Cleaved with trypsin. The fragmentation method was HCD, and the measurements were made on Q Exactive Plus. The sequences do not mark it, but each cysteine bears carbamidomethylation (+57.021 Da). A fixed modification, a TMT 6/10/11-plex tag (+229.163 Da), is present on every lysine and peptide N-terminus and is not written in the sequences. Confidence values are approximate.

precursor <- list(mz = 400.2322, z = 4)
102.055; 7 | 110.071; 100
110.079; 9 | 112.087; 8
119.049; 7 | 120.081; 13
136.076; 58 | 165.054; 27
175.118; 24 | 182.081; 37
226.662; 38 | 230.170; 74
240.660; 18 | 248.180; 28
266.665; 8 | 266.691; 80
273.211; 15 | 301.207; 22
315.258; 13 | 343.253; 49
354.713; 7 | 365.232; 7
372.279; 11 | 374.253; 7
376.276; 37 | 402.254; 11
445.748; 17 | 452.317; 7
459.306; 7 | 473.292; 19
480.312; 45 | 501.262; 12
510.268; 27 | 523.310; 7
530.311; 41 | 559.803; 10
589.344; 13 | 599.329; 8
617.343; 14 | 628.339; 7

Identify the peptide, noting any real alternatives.
1. LHVENEDKR	0.99

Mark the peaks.
110.07	immonium H
266.69	y2^2+
230.17	whole tag
343.25	b1
480.31	b2
510.27	y6^2+
175.12	y1
473.29	internal-DK
240.66	b2^2+
445.75	y5^2+
315.26	a1
501.26	y6-H2O^2+
559.80	y7^2+
112.09	immonium R-NH3
102.06	immonium E
452.32	a2
354.71	b4^2+